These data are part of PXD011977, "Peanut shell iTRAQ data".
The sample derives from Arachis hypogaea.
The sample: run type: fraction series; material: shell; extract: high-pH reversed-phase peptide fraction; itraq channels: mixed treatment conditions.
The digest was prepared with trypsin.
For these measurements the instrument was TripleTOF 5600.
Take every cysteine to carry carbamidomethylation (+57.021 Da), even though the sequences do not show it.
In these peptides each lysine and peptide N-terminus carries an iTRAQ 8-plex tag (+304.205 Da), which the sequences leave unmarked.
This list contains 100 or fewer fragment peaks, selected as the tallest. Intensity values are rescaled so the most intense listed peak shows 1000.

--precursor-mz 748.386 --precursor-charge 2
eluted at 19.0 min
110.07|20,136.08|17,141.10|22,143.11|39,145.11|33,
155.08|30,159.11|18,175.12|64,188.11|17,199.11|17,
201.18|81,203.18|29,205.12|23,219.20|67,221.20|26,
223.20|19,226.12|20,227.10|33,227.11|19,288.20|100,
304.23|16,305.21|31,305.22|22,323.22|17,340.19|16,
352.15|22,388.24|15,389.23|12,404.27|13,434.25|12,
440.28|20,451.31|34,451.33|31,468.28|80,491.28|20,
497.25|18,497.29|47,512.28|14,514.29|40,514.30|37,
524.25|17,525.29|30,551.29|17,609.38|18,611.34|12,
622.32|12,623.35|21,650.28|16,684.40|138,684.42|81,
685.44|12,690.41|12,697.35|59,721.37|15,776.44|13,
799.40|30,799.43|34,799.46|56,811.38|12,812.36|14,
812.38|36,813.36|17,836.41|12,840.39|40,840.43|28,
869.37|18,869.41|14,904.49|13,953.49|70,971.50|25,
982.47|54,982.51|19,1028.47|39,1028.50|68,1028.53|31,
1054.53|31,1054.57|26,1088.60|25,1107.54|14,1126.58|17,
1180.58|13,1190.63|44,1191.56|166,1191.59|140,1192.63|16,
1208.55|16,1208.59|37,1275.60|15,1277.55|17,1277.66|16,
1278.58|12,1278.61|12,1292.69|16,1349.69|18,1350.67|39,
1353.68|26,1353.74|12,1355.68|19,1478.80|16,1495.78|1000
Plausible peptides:
- YGGDDGLPELR: confident, 99%
Bonds covered: 7 of 10 | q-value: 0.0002
Marked peaks:
| m/z | ion |
|---|---|
| 175.12 | y1 |
| 288.20 | y2 |
| 514.30 | y4 |
| 684.40 | y6 |
| 799.43 | y7 |
| 1028.50 | y10 |
| 468.28 | b1 |
| 525.29 | b2 |
| 697.35 | b4 |
| 812.38 | b5 |
| 982.47 | b7 |
| 1208.59 | b9 |
| 609.38 | y5-H2O |
| 953.49 | y9-H2O |
| 440.28 | a1 |
| 1180.58 | a9 |
| 1495.78 | prec |
| 340.19 | int(LPE) |
| 136.08 | imm Y |